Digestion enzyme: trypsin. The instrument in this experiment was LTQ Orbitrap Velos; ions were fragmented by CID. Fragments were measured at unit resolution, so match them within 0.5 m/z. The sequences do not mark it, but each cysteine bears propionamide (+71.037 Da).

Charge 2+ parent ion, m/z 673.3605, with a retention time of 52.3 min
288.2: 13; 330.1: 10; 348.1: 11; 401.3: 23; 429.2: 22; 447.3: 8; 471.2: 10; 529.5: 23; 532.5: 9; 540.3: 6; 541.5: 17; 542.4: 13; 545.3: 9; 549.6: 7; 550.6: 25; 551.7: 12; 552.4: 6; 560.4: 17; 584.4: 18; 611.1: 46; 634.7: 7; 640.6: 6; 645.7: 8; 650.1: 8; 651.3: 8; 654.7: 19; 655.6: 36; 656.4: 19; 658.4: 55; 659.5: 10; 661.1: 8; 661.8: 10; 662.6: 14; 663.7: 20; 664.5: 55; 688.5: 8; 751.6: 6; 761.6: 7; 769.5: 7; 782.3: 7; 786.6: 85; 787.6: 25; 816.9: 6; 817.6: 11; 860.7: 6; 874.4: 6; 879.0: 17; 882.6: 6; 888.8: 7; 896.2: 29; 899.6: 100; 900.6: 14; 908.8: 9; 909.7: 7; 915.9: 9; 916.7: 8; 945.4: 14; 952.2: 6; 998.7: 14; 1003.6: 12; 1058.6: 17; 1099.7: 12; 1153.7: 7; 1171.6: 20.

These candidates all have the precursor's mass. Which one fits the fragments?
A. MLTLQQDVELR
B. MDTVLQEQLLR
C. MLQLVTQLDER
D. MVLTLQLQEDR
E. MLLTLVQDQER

Best fit: B
Matched b and y fragment ions: 4 for A, 18 for B, 5 for C, 1 for D and 2 for E.

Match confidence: secure
Peak annotations:
y2+ 288.2
b3-H2O+ 330.1
b3+ 348.1
y3+ 401.3
b4-H2O+ 429.2
b4+ 447.3
y4+ 529.5
y9++ 550.6
b5+ 560.4
y5-H2O+ 640.6
y5+ 658.4
y5+ isotope 659.5
prec-H2O++ 664.5
b6+ 688.5
y6-NH3+ 769.5
y6+ 786.6
y6+ isotope 787.6
b7+ 817.6
y7-NH3+ 882.6
y7+ 899.6
y7+ isotope 900.6
b8+ 945.4
y8+ 998.7
b9+ 1058.6
y9+ 1099.7
b10-H2O+ 1153.7
b10+ 1171.6